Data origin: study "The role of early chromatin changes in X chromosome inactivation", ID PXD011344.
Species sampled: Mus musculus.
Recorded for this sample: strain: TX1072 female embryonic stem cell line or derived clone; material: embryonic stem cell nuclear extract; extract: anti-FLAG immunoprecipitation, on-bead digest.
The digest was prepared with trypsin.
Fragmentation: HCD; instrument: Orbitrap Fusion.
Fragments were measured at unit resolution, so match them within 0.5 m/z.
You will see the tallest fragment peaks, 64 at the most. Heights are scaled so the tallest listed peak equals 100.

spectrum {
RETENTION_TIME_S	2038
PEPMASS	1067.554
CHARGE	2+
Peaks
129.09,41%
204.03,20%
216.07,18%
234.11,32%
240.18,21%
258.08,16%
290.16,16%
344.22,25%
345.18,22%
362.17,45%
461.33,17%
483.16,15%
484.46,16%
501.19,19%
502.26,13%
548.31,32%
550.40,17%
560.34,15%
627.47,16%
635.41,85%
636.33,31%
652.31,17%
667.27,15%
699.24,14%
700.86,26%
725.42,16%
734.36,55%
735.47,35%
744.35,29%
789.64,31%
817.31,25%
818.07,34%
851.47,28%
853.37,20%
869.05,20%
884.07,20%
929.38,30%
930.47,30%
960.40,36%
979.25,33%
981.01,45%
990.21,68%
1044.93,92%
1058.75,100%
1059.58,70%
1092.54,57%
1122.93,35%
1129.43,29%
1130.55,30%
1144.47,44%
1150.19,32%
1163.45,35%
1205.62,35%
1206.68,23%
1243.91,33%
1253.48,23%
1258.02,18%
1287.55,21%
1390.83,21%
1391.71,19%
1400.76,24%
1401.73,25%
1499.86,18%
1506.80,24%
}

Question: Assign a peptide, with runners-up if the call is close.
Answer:
  GVSQEKDGQISSAIVSSVQSK (99%)

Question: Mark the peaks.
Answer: [(1058.75, "precursor-18^2+"), (635.41, "y6"), (1092.54, "y11"), (734.36, "y7"), (362.17, "y3"), (129.09, "a2"), (1205.62, "y12"), (234.11, "y2"), (548.31, "y5"), (636.33, "y6 13C"), (929.38, "b9"), (744.35, "b7"), (1129.43, "b11"), (700.86, "b14^2+"), (344.22, "a4 or y3-18"), (1401.73, "b14 13C"), (1400.76, "b14"), (1206.68, "y12 13C"), (1390.83, "y14"), (1287.55, "b13"), (1391.71, "y14 13C"), (501.19, "b5"), (216.07, "a3 or y2-18"), (1499.86, "b15"), (461.33, "y4"), (667.27, "y13^2+"), (483.16, "b5-18")]

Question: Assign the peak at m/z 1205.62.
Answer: Peak m/z 1205.62 -> y12: the last 12 residues (ISSAIVSSVQSK), charge 1+.

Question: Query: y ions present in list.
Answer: y2, y3, y4, y5, y6, y7, y11, y12, y13 and y14.

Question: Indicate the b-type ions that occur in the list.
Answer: b5, b7, b9, b11, b13, b14 and b15.

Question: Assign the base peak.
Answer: m/z 1058.75: precursor-18^2+, the whole peptide after loss of water.